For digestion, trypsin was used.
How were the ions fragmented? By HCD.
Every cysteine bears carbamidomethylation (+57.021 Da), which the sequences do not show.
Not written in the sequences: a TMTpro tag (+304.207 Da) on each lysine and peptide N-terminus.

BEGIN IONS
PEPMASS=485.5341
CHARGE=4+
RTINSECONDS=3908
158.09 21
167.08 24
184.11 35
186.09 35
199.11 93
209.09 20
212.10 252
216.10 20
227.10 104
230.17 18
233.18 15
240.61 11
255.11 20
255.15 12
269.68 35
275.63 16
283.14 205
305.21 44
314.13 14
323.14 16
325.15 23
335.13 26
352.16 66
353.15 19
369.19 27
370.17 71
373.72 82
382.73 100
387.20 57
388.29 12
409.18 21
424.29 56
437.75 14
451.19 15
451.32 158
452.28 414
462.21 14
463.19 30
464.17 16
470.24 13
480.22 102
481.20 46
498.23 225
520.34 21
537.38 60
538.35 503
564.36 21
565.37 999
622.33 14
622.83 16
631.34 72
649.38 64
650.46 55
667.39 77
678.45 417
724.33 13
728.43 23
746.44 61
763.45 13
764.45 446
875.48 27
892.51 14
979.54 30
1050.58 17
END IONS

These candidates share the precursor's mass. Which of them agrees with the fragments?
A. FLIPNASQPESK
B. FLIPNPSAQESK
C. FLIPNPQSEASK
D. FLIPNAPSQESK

Answer: A (FLIPNASQPESK).

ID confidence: 99%
Fragment annotation: 158.09 (internal-NA-CO); 184.11 (internal-PN-CO); 186.09 (internal-NA); 199.11 (internal-PE-CO); 209.09 (internal-PE-H2O); 212.10 (internal-PN); 216.10 (internal-SQ); 227.10 (internal-PE); 269.68 (y2++); 283.14 (internal-PNA); 305.21 (cleaved tag); 314.13 (internal-PES); 370.17 (internal-PNAS); 373.72 (y4-H2O++); 382.73 (y4++); 424.29 (a1+); 437.75 (y5-H2O++); 451.32 (y1+); 452.28 (b1+); 498.23 (internal-PNASQ); 520.34 (y2-H2O+); 537.38 (a2+); 538.35 (y2+); 565.37 (b2+); 622.33 (y9-H2O++); 622.83 (y9-NH3++); 631.34 (y9++); 649.38 (y3-H2O+); 650.46 (a3+); 667.39 (y3+); 678.45 (b3+); 746.44 (y4-H2O+); 764.45 (y4+); 875.48 (y5-NH3+); 892.51 (y5+); 979.54 (y6+); 1050.58 (y7+)